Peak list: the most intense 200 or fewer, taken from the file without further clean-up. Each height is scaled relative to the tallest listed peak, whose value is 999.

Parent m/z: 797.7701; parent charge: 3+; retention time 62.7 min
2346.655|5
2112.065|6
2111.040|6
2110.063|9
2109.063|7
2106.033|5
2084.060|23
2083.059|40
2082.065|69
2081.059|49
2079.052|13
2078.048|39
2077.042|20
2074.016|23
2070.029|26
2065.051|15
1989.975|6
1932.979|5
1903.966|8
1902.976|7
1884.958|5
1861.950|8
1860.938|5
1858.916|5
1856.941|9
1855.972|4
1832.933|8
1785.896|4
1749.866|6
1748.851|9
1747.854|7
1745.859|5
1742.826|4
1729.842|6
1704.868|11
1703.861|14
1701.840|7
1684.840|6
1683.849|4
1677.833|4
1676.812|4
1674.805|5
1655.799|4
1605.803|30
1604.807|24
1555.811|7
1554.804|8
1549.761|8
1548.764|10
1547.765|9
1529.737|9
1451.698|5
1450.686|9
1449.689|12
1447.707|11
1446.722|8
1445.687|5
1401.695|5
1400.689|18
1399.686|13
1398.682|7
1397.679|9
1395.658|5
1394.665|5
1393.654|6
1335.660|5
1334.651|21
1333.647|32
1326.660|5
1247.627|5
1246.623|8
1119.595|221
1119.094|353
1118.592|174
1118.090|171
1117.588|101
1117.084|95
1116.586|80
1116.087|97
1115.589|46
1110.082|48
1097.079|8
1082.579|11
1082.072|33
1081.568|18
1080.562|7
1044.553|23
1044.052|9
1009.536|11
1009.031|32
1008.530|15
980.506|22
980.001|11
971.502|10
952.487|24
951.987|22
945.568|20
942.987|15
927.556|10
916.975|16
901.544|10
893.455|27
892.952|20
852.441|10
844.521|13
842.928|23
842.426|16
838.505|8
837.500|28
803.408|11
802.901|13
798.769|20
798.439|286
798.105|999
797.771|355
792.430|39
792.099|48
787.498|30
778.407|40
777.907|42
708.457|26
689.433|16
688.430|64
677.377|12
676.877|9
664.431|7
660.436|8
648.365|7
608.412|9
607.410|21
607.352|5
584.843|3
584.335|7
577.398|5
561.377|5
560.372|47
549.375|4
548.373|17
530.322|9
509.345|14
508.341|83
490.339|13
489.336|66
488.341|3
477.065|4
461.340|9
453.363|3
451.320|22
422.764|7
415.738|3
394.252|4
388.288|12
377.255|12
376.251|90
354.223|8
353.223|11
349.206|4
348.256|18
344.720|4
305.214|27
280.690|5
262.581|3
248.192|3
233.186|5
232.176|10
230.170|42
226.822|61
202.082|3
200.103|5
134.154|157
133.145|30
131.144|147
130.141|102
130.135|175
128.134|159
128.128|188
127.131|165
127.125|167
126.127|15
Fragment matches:
* 451.320 = y1
* 508.341 = y2
* 607.410 = y3
* 708.457 = y4
* 837.500 = y5
* 1246.623 = y9
* 1333.647 = y10
* 1604.807 = y13
* 802.901 = y13++
* 1703.861 = y14
* 852.441 = y14++
* 1902.976 = y16
* 951.987 = y16++
* 1008.530 = y17++
* 376.251 = b1
* 489.336 = b2
* 560.372 = b3
* 688.430 = b4
* 787.498 = b5
* 844.521 = b6
* 945.568 = b7
* 1554.804 = b13
* 1683.849 = b14
* 1884.958 = y16-H2O
* 942.987 = y16-H2O++
* 927.556 = b7-H2O
* 348.256 = a1
* 461.340 = a2
* 660.436 = a4
* 792.099 = precursor-NH3+++
* 797.771 = precursor+++
* 305.214 = intact tag
* 126.127 = tag reporter
* 127.125 = tag reporter
* 127.131 = tag reporter
* 128.128 = tag reporter
* 128.134 = tag reporter
* 130.135 = tag reporter
* 130.141 = tag reporter
* 131.144 = tag reporter
* 133.145 = tag reporter
* 134.154 = tag reporter
* 377.255 = b1 isotope
* 490.339 = b2 isotope
* 509.345 = y2 isotope
* 561.377 = b3 isotope
* 608.412 = y3 isotope
* 689.433 = b4 isotope
* 792.430 = precursor-NH3+++ isotope
* 803.408 = y13++ isotope
* 838.505 = y5 isotope
* 952.487 = y16++ isotope
* 1009.031 = y17++ isotope
* 1009.536 = y17++ 2nd isotope
* 1247.627 = y9 isotope
* 1334.651 = y10 isotope
* 1335.660 = y10 2nd isotope
* 1555.811 = b13 isotope
* 1605.803 = y13 isotope
* 1684.840 = b14 isotope
* 1704.868 = y14 isotope
* 1903.966 = y16 isotope
Proposed sequence: [TMTpro]-AIAQVGTISANSDETVGK[TMTpro] and a sodium ion in place of a proton (+21.982 Da), position not fixed by the fragments, 0.90

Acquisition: Protease for the digest: trypsin. MS used: Orbitrap Fusion Lumos.